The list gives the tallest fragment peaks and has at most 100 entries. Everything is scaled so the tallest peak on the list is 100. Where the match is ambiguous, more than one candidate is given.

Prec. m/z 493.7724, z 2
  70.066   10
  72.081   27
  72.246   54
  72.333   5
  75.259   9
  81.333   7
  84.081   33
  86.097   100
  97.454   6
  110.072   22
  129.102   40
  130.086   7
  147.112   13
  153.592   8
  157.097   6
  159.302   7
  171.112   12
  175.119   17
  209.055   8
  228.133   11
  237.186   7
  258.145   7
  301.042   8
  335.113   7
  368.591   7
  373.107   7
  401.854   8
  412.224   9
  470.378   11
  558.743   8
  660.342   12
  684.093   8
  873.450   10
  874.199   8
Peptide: LGGVTFHQK
Reliability: 0.99
Mods: none
Molecular formula: C45H71N13O12
Theoretical neutral mass: 985.5345 Da
Bonds covered: 6 of 8
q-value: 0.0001
Organism: Nitrospira moscoviensis
Neutral mass: 985.530 Da
Marked peaks:
ion	m/z
y1	147.11
y3	412.22
y5	660.34
y8	873.45
b2	171.11
b3	228.13
y1-18	129.10
y1-17	130.09
y2-17	258.15
int GV	157.10
immonium V	72.08
immonium K-17	84.08
immonium L/I	86.10
immonium H	110.07

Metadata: Source organism: Nitrospira moscoviensis. Recorded for this sample: run type: fraction series; strain: M-1; genome: NZ_CP011801.1; material: cells; medium: NOB mineral salts medium with nitrite; setting: membrane bioreactor, steady state; extract: soluble protein fraction, high pH reversed-phase fractionated; fraction: high pH fraction 4. Proteolysis: trypsin. Data acquired on Q Exactive.